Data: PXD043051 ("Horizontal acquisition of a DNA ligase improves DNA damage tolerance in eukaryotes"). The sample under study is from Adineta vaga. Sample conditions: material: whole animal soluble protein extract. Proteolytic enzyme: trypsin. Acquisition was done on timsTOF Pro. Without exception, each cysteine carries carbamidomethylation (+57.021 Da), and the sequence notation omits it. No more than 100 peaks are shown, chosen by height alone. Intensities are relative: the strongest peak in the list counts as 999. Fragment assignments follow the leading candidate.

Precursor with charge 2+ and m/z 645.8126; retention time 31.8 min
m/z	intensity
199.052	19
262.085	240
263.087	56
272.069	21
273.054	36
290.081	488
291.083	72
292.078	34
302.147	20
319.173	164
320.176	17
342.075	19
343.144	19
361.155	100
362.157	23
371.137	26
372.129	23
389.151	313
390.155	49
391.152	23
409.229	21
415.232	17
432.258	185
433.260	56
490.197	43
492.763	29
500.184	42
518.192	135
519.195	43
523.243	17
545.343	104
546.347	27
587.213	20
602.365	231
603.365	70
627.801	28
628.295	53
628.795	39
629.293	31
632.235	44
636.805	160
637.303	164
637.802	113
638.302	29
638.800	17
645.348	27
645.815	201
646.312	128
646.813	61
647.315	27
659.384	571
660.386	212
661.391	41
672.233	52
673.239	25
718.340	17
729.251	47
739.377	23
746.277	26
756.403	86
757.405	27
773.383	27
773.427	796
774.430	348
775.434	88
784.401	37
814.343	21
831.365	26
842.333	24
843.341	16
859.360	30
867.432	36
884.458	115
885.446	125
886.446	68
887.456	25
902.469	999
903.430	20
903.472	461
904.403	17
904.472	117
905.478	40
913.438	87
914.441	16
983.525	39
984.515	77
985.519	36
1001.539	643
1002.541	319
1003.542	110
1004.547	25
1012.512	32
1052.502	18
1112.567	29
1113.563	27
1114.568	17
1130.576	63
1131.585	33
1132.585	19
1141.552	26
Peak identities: y_3 at 319.173, y_4 at 432.258, y_5 at 545.343, y_6 at 602.365, y_7 at 659.384, y_8 at 773.427, y_9 at 902.469, y_10 at 1001.539, y_11 at 1130.576, b_2 at 290.081, b_3 at 389.151, b_4 at 518.192, b_5 at 632.235, b_7 at 746.277, b_8 at 859.360, y_3-NH3 at 302.147, y_4-NH3 at 415.232, y_8-NH3 at 756.403, y_9-H2O at 884.458, y_9-NH3 at 885.446, y_10-H2O at 983.525, y_10-NH3 at 984.515, y_10-NH3²⁺ at 492.763, y_11-H2O at 1112.567, b_2-H2O at 272.069, b_3-H2O at 371.137, b_4-H2O at 500.184, b_6-NH3 at 672.233, b_7-NH3 at 729.251, b_8-NH3 at 842.333, a_2 at 262.085, a_3 at 361.155, a_4 at 490.197, a_8 at 831.365, p-H2O²⁺ at 636.805, a_2 isotope at 263.087, b_2 isotope at 291.083, y_3 isotope at 320.176, a_3 isotope at 362.157, b_3 isotope at 390.155, y_4 isotope at 433.260, b_4 isotope at 519.195, y_5 isotope at 546.347, y_6 isotope at 603.365, p-H2O²⁺ isotope at 637.303, p-H2O²⁺ 2nd isotope at 637.802, p-H2O²⁺ 3rd isotope at 638.302, y_7 isotope at 660.386, y_7 2nd isotope at 661.391, b_6-NH3 isotope at 673.239, y_8-NH3 isotope at 757.405, y_8 isotope at 774.430, y_8 2nd isotope at 775.434, b_8-NH3 isotope at 843.341, y_9-NH3 isotope at 886.446, y_9-NH3 2nd isotope at 887.456, y_9 isotope at 903.472, y_9 2nd isotope at 904.472, y_9 3rd isotope at 905.478, y_10-NH3 isotope at 985.519, y_10 isotope at 1002.541, y_10 2nd isotope at 1003.542, y_10 3rd isotope at 1004.547, y_11-H2O isotope at 1113.563, y_11-H2O 2nd isotope at 1114.568, y_11 isotope at 1131.585, y_11 2nd isotope at 1132.585
Putative IDs:
  CEVENGGLLGSR | 99%
Chemical formula: C51H87N17O20S; Mass error: +5.6 ppm; Bonds covered: 9 of 11; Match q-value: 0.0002; Measured neutral mass: 1289.611 Da